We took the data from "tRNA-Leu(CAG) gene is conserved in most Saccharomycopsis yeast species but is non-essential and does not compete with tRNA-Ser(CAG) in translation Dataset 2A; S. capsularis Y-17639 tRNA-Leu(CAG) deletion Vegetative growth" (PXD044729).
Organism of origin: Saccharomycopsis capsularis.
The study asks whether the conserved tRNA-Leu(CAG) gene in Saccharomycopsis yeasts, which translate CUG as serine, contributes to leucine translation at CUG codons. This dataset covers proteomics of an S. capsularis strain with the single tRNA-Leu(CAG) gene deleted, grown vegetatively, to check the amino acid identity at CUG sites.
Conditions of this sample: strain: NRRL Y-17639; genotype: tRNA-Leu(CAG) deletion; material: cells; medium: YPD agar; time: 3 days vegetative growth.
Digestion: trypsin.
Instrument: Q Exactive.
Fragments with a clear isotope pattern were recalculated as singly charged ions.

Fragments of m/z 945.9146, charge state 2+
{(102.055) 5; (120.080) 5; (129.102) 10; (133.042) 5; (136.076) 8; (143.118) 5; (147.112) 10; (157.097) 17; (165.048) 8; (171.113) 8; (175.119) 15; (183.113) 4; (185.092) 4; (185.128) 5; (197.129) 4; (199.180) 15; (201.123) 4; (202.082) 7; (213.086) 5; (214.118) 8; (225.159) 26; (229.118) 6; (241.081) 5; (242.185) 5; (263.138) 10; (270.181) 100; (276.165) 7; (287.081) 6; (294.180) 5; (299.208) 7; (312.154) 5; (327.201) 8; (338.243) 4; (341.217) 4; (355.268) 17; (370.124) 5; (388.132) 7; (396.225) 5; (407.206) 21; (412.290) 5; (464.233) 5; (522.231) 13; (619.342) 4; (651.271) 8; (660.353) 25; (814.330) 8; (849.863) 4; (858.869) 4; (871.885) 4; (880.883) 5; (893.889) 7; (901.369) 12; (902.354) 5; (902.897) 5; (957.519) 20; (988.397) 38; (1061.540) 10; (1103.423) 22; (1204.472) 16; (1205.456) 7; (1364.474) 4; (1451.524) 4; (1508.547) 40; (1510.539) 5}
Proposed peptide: VGLIGSC[+57.0215]TN[+0.9840]SSYEDMTR (firm)
Modified residues: carbamidomethylation on C7 and deamidation on N9; Molecular formula: C76H123N21O31S2; Theoretical neutral mass: 1889.8135 Da; Intensity explained: 55%; Cleavages seen: 14 of 16; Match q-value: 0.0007; Residues whose order the peaks leave open: V1-G2, S6-C7
Marked peaks: immonium E = 102.055, a2 = 129.102, immonium C(cam) = 133.042, immonium Y = 136.076, int. GL-CO = 143.118, b2 = 157.097, int. GL = 171.113, y1 = 175.119, a3 = 242.185, b3 = 270.181, y2 = 276.165, int. GLIG = 341.217, y3 = 407.206, y4 = 522.231, y5 = 651.271, y6 = 814.330, y15-H2O++ = 858.869, y7 = 901.369, y8 = 988.397, y9 = 1103.423, y10 = 1204.472, y12 = 1451.524, y13 = 1508.547